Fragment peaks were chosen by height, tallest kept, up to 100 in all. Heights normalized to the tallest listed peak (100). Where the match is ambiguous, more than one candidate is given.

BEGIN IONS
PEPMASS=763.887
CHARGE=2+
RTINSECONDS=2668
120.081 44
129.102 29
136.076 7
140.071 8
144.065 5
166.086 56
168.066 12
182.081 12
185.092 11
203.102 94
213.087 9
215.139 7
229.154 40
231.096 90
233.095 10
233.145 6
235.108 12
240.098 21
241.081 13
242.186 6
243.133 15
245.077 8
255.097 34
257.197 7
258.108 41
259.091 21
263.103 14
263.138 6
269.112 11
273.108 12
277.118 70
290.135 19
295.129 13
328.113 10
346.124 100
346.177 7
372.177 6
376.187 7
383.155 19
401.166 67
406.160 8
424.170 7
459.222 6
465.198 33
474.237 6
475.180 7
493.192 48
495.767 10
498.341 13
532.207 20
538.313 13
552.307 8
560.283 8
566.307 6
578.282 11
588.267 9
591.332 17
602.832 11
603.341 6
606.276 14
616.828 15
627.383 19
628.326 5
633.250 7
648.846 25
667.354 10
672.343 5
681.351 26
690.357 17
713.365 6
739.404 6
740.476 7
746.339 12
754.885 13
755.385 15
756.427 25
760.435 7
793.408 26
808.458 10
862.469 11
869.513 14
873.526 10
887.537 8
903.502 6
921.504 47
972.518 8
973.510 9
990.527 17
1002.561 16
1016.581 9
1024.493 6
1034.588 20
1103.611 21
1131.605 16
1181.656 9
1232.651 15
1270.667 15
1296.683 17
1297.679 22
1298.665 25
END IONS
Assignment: TEDFIKKQIEEF (0.99)
Mods: none; Monoisotopic mass: 1525.7664 Da; Share of listed intensity explained: 61%; Cleavages seen: 11 of 11; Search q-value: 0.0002; Species: Homo sapiens; Neutral mass: 1525.759 Da
Identified fragments: 346.124 -> b3 | 203.102 -> a2 | 231.096 -> b2 | 277.118 -> y2-H2O | 166.086 -> y1 | 493.192 -> b4 | 921.504 -> y7 | 120.081 -> imm. F | 465.198 -> a4 | 793.408 -> y6 | 681.351 -> b11^2 | 648.846 -> y10^2 | 1297.679 -> y10+i | 1103.611 -> b9 | 259.091 -> int EE | 1034.588 -> y8 | 990.527 -> b8 | 1296.683 -> y10 | 591.332 -> y9^2 | 755.385 -> p-H2O^2+i | 1232.651 -> b10 | 243.133 -> int IE | 616.828 -> b10^2 | 606.276 -> b5 | 263.103 -> int DF | 241.081 -> int EE-H2O | 498.341 -> int IKKQ | 754.885 -> p-H2O^2 | 295.129 -> y2 | 235.108 -> int DF-CO | 862.469 -> b7 | 578.282 -> a5 | 328.113 -> b3-H2O | 495.767 -> b8^2 | 588.267 -> b5-H2O | 1181.656 -> y9 | 213.087 -> b2-H2O | 1016.581 -> y8-H2O | 972.518 -> b8-H2O | 406.160 -> y3-H2O | 552.307 -> b9^2 | 245.077 -> int ED | 475.180 -> b4-H2O | 376.187 -> int DFI | 424.170 -> y3 | 257.197 -> int KK | 215.139 -> int IE-CO | 713.365 -> y11^2 | 372.177 -> int IEE | 242.186 -> int IK | 672.343 -> b11-H2O^2

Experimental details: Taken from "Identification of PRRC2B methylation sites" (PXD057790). The biological source of the sample is Homo sapiens. Conditions of this sample: strain: HEK 293T; extract: chymotrypsin digest. Protein cleavage by chymotrypsin. Tandem mass spectra were obtained on Q Exactive by means of HCD fragmentation.